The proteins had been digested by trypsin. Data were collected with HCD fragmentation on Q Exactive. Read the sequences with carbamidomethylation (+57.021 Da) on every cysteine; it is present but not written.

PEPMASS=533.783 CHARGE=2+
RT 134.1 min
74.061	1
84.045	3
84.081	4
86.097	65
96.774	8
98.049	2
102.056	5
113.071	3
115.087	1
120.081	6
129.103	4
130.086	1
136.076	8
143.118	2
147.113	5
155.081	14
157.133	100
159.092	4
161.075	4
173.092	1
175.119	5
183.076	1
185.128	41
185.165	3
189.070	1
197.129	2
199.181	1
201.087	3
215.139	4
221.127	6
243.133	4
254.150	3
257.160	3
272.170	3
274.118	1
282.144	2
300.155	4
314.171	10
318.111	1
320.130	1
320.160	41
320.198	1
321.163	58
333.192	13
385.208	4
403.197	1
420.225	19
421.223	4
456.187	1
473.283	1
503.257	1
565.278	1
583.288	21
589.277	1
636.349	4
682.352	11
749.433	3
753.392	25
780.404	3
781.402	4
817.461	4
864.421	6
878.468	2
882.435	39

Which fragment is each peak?
147.11: y1 +K
333.19: y2 +W
420.23: y3 +S
583.29: y4 +Y
682.35: y5 +V
753.39: y6 +A
882.44: y7 +E
185.13: b2 +AL
314.17: b3 +E
385.21: b4 +A
129.10: y1-H2O
130.09: y1-NH3
403.20: y3-NH3
565.28: y4-H2O
864.42: y7-H2O
157.13: a2
173.09: internal EA-CO
183.08: internal EA-H2O
201.09: internal EA
215.14: internal LE-CO
243.13: internal LE
274.12: internal SW
282.14: internal EAV-H2O
300.16: internal EAV
84.05: immonium E-H2O
84.08: immonium K-NH3
86.10: immonium L/I
102.06: immonium E
136.08: immonium Y
159.09: immonium W

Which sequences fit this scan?
ALEAVYSWK (99%)

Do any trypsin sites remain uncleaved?
Missed cleavages: none.

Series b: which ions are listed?
b2, b3 and b4.

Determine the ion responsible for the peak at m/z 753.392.
The peak at m/z 753.392 is the ion y6, which here means the last 6 residues (AVYSWK), charge 1+.